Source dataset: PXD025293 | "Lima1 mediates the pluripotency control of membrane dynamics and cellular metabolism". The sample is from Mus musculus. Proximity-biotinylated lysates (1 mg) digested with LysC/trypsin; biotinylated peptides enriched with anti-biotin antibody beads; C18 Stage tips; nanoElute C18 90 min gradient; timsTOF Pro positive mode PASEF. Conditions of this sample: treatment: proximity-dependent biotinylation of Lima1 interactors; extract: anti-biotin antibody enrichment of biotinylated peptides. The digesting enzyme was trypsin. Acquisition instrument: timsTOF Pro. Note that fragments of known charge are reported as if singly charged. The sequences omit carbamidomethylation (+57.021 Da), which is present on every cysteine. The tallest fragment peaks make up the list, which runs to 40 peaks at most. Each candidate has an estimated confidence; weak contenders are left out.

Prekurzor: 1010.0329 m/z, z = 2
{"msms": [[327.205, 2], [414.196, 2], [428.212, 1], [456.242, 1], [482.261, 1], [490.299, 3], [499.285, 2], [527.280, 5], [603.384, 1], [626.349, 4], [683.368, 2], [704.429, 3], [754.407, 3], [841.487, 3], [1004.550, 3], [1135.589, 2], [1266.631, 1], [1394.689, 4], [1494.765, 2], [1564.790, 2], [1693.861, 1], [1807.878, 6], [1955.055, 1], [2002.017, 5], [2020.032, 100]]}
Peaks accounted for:
490.299 → y(4)
603.384 → y(5)
704.429 → y(6)
841.487 → y(7)
1004.550 → y(8)
327.205 → b(3)
456.242 → b(4)
527.280 → b(5)
626.349 → b(6)
683.368 → b(7)
754.407 → b(8)
499.285 → a(5)
Peptide matches: {"VLNEAVGALM[+15.9949]YHTITLTR isolated at M+1": "90%"}
Mods: oxidation on M10 | Elemental formula: C89H148N24O27S | Bonds covered: 11 of 17 | Order taken from the database: V1-N3, L9-M10, T15-R18